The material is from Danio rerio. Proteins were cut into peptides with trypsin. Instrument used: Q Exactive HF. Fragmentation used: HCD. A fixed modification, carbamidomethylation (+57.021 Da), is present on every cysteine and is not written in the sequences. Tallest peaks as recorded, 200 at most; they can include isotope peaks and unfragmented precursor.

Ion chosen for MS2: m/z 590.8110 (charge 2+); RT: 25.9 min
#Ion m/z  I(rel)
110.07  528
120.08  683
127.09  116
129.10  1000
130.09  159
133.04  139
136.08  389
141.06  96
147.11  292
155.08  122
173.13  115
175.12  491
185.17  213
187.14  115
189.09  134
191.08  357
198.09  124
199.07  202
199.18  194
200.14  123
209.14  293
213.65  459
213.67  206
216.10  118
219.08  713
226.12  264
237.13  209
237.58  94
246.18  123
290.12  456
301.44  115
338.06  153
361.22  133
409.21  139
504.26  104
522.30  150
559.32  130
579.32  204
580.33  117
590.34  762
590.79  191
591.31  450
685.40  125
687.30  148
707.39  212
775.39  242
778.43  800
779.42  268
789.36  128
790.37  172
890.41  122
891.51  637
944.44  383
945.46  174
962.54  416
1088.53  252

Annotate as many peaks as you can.
immonium Y	136.08
b2-CH4SO	155.08
y1	175.12
a2	191.08
b2	219.08
b3-CH4SO	226.12
b3	290.12
y3	409.21
y4	522.30
y5	579.32
y5 13C	580.33
y6	707.39
y7	778.43
y7 13C	779.42
y8	891.51
y9	962.54

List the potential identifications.
  M(ox)AAIAQGIYAR | very high, 99%